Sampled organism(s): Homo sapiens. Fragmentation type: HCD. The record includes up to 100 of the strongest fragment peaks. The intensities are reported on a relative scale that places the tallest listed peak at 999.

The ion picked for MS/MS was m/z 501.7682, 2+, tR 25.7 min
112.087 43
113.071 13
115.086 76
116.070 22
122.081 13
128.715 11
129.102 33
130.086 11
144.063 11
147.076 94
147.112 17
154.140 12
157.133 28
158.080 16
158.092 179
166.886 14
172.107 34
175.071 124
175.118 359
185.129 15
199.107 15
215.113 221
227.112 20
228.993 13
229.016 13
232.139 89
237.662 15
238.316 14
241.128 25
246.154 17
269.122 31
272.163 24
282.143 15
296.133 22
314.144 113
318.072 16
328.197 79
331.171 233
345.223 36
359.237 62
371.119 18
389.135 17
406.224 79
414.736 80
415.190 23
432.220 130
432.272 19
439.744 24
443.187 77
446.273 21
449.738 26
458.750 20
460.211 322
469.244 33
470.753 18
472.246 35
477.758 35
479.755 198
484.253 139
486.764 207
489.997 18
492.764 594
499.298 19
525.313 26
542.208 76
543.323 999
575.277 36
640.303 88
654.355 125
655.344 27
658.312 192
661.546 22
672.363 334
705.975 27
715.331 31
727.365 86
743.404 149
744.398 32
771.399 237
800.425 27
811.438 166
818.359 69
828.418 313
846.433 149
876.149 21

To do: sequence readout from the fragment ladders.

Precursor at m/z 501.7682 and 2+, hence neutral mass 1001.522 Da.

y-ion ladder, read starting at the C-terminus, from H2O plus a proton (19.018):
y1 175.118: +156.100 = R
y2 232.139: +57.021 = G
y3 345.223: +113.084 = L/I
y4 446.273: +101.050 = T
y5 543.323: +97.050 = P
y6 672.363: +129.040 = E
How far from the last y ion to MH+? 330.17 = a gap (residues unknown)

b series, reading in from the N-terminus, initial value a proton (1.007):
b2 175.071: +174.064 = tentatively S + S
b3 331.171: +156.100 = R
b4 460.211: +129.040 = E
b6 658.312: +198.101 = perhaps P + T (order unknown)
b7 771.399: +113.087 = L/I
b8 828.418: +57.019 = G
(MH+ - H2O) less the final b ion: 156.10 = R

So far the sequence reads [174.064]REPTLGR, with masses in place of the unread parts. Mass does not tell L from I, so L stands for either.

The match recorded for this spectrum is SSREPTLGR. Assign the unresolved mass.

- SS: calculated 174.064, observed 174.064
Calculated mass 1001.525 Da; observed 1001.522 Da.

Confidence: 0.99
Peak annotations: 175.118 [y1], 232.139 [y2], 345.223 [y3], 446.273 [y4], 543.323 [y5], 272.163 [y5(2+)], 672.363 [y6], 414.736 [y7(2+)], 175.071 [b2], 331.171 [b3], 460.211 [b4], 658.312 [b6], 771.399 [b7], 828.418 [b8], 158.092 [y1-NH3], 215.113 [y2-NH3], 328.197 [y3-NH3], 525.313 [y5-H2O], 654.355 [y6-H2O], 655.344 [y6-NH3], 811.438 [y7-NH3], 406.224 [y7-NH3(2+)], 449.738 [y8-NH3(2+)], 314.144 [b3-NH3], 443.187 [b4-NH3], 640.303 [b6-H2O], 147.076 [a2], 432.220 [a4], 743.404 [a7], 800.425 [a8], 492.764 [precursor-H2O(2+)], 199.107 [internal-PT], 484.253 [internal-REPT], 112.087 [immonium R-NH3]